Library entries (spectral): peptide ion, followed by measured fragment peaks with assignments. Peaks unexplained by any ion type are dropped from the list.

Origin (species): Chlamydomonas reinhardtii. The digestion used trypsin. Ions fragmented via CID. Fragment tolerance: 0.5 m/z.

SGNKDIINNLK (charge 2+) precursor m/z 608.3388
<pre>
599.42 [100.0%] <p-H2O++>
829.46 [23.7%] <y(7)>
714.47 [13.1%] <y(6)>
830.42 [10.9%] <y(7) isotope>
488.36 [10.0%] <y(4)>
502.27 [9.8%] <b(5)>
536.35 [8.6%] <y(9)++>
728.45 [8.2%] <b(7)>
1069.57 [6.2%] <b(10)>
587.40 [6.1%] <a(6)>
957.52 [5.9%] <y(8)>
715.39 [5.9%] <y(6) isotope>
</pre>
Certainty: confident

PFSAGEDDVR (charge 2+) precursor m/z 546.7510
<pre>
848.37 [100.0%] <y(8)>
819.35 [72.1%] <b(8)>
274.46 [66.9%] <y(2)>
537.73 [46.3%] <p-H2O++>
690.38 [38.7%] <y(6)>
849.30 [38.6%] <y(8) isotope>
820.31 [29.3%] <b(8) isotope>
761.43 [22.2%] <y(7)>
217.41 [19.6%] <a(2)>
245.42 [18.0%] <b(2)>
801.34 [15.0%] <b(8)-H2O>
995.43 [13.1%] <y(9)>
691.39 [12.0%] <y(6) isotope>
332.40 [10.7%] <b(3)>
504.43 [9.6%] <y(4)>
385.37 [9.0%] <b(4)-H2O>
762.47 [7.8%] <y(7) isotope>
403.45 [7.8%] <b(4)>
676.43 [7.6%] <a(7)>
633.37 [7.1%] <y(5)>
389.45 [6.8%] <y(3)>
802.29 [6.7%] <b(8)-H2O isotope>
704.38 [6.6%] <b(7)>
996.38 [6.4%] <y(9) isotope>
</pre>
Certainty: confident

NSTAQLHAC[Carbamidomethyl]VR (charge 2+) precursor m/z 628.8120
<pre>
619.53 [100.0%] <p-H2O++>
642.29 [85.7%] <y(5)>
505.28 [57.5%] <y(4)>
755.39 [47.2%] <y(6)>
528.44 [42.0%] <y(9)++>
883.48 [39.4%] <y(7)>
954.49 [25.5%] <y(8)>
752.34 [25.0%] <b(7)>
571.83 [24.7%] <y(10)++>
434.26 [24.2%] <y(3)>
643.28 [22.7%] <y(5) isotope>
884.50 [18.7%] <y(7) isotope>
756.42 [17.2%] <y(6) isotope>
477.69 [17.1%] <y(8)++>
615.29 [13.1%] <b(6)>
285.13 [12.7%] <b(3)-H2O>
823.40 [11.9%] <b(8)>
955.51 [11.7%] <y(8) isotope>
</pre>
Certainty: confident